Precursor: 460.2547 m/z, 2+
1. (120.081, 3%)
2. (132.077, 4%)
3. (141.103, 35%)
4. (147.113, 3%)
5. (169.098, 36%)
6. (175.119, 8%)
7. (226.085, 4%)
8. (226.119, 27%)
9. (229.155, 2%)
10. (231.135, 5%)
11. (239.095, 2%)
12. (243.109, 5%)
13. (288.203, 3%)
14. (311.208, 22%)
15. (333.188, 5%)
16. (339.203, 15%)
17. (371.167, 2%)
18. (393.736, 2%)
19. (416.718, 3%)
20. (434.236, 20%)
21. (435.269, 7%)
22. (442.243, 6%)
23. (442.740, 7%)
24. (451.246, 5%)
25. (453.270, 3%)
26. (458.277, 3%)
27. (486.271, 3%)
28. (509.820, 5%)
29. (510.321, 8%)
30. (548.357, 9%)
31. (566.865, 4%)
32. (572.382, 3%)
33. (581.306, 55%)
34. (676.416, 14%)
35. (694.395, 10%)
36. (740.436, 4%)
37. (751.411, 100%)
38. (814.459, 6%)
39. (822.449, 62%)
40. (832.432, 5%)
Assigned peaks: y7 751.41, y8 822.45, y5 581.31, b2 169.10, a2 141.10, b3 226.12, a4 311.21, y4 434.24, b4 339.20, y6 694.40, y1 175.12, prec-H2O(2+) 451.25, y3 333.19, a5 458.28, F immonium 120.08, b5 486.27
Candidates:
  PAGLFTSAR | very strong, 99%
Precursor error: +2.8 ppm | Matched intensity: 78% | Protein: Signal transducer and activator of transcription 5A (STAT5A, P42229) | Taxon: Homo sapiens

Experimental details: Sampled organism(s): Homo sapiens. Precursors were fragmented using HCD.